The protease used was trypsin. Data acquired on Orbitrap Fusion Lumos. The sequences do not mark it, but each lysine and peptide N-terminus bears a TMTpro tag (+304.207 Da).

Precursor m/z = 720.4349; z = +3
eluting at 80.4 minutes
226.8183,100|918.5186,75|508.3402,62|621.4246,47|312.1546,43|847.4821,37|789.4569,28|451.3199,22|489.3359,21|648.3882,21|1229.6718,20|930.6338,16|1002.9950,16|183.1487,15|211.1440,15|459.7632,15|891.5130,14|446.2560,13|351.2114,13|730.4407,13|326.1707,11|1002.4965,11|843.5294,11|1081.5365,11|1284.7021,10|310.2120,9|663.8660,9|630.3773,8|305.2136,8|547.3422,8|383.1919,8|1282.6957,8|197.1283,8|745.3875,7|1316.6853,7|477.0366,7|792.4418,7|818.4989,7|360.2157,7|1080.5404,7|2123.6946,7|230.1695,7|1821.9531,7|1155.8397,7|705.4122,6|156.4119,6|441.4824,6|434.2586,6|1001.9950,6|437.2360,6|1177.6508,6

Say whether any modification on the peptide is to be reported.
Yes, specifically deamidation on Q1.

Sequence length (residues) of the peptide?
15 residues in total.

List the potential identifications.
* Q(+0.98)LTAQAPVDPIVLGK - 0.99

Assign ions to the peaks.
305.2136: whole tag
310.2120: internal PIV
312.1546: internal PVD
326.1707: internal DPI
383.1919: internal APVD
434.2586: b1
451.3199: y1
508.3402: y2
547.3422: b2
621.4246: y3
630.3773: b3-H2O
648.3882: b3
847.4821: b5
918.5186: b6
930.6338: y6
1229.6718: b9

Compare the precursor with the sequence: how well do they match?
-1.4 ppm, based on a calculated m/z of 720.4359.